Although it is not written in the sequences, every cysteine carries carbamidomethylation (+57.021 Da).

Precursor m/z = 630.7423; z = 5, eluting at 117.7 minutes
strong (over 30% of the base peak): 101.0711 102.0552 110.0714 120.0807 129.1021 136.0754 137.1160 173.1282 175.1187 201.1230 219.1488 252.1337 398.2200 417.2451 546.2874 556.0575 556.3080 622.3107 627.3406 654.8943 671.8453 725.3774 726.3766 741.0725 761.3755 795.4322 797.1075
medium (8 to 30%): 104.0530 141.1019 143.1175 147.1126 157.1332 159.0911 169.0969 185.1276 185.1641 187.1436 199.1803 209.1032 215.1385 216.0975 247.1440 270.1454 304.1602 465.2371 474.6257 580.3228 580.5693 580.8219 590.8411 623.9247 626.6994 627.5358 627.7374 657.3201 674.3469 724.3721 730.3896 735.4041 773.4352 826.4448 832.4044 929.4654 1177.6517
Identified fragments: 175.1187 y1, 304.1602 y2, 417.2451 y3, 546.2874 y4, 674.3469 y5, 761.3755 y6, 832.4044 y7, 929.4654 y8, 465.2371 y8++, 590.8411 b10++, 654.8943 b11++, 474.6257 b12+++, 626.6994 b16+++, 741.0725 b19+++, 773.4352 b20+++, 797.1075 b21+++, 657.3201 y5-NH3, 627.3406 precursor-NH3^5, 101.0711 Imm-Q, 102.0552 Imm-E, 110.0714 Imm-H, 136.0754 Imm-Y, 627.5358 precursor-NH3^5 M+1, 627.7374 precursor-NH3^5 M+2
Ranked matches:
  RLNRPLTLSEKIVYGHLDDPASQEIER 90%
PTMs: none
Theoretical neutral mass: 3148.6629 Da
Intensity explained: 39%
Bonds covered: 12 of 26
Source protein: Aconitate hydratase, mitochondrial (ACO2, Q99798)
Taxon: Homo sapiens

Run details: The sample was sourced from Homo sapiens. The sample: material: prostate tissue (FFPE radical prostatectomy); extract: whole cell protein extract, SAX fractionated; method: Super-SILAC spike-in reference, Q Exactive. Proteolytic enzyme: trypsin. The fragmentation method was HCD.